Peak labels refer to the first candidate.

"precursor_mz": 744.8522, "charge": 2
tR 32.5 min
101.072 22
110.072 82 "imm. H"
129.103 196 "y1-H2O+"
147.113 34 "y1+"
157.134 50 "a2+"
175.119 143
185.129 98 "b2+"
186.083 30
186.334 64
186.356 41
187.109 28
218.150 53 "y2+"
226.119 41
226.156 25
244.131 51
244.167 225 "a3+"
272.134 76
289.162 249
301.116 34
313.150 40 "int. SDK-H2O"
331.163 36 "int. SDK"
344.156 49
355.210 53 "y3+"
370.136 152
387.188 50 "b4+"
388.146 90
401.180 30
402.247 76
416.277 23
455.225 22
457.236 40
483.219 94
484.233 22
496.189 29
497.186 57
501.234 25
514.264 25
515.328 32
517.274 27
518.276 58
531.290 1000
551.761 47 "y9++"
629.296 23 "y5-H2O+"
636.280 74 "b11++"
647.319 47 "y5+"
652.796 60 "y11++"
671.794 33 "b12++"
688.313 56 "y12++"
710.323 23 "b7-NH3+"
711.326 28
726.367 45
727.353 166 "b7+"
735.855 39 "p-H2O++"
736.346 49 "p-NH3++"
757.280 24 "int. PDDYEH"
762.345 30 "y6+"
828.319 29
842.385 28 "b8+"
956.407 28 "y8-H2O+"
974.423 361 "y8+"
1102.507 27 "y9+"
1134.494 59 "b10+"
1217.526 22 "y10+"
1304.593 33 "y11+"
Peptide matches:
* LASDKPDDYEHAK - 99%
Modifications: none
Monoisotopic mass: 1487.6892 Da
Mass error: +0.4 ppm
Intensity explained: 44%
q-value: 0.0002
Observed mass: 1487.690 Da
Order taken from the database: P6-D7, Y9-E10

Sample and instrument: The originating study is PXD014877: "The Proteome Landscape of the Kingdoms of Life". Sample details: organism: Gallus gallus; fraction: high-pH fraction 7. The peptides result from digestion with trypsin. Mass spectrometer Q Exactive, fragmentation HCD.